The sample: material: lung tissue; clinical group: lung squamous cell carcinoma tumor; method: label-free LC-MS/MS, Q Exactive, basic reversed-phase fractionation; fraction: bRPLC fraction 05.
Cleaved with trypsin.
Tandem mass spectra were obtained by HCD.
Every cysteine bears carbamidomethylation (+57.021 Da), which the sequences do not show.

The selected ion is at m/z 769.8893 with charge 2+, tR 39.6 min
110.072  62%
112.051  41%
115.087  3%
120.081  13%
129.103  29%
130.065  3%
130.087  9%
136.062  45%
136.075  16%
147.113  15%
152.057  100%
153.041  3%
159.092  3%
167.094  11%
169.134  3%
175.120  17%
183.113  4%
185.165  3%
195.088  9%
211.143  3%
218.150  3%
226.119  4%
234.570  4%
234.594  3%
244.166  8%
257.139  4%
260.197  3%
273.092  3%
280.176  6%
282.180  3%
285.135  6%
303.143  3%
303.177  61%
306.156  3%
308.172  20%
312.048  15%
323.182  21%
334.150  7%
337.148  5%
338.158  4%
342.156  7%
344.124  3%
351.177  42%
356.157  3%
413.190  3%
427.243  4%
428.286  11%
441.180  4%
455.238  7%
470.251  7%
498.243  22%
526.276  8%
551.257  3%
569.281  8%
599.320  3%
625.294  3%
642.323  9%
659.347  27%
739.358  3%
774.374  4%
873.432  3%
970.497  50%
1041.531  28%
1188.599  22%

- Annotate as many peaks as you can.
  - 175.12: y(1)
- 303.18: y(2)
- 659.35: y(6)
- 774.37: y(7)
- 970.50: y(9)
- 1041.53: y(10)
- 1188.60: y(11)
- 351.18: b(3)
- 498.24: b(4)
- 569.28: b(5)
- 642.32: y(6)-NH3
- 129.10: a(1)
- 323.18: a(3)
- 470.25: a(4)
- 167.09: int. GH-CO
- 195.09: int. GH
- 257.14: int. HF-CO
- 285.14: int. HF
- 342.16: int. GHF
- 413.19: int. GHFA
- 110.07: Imm-H
- 120.08: Imm-F

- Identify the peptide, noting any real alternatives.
  (carb)-LGHFAPVDAVADQR
P(correct): 0.99

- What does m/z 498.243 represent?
  The m/z 498.243 peak is b(4), meaning the first 4 residues (LGHF), charge 1+.

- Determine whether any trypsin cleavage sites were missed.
  No missed sites.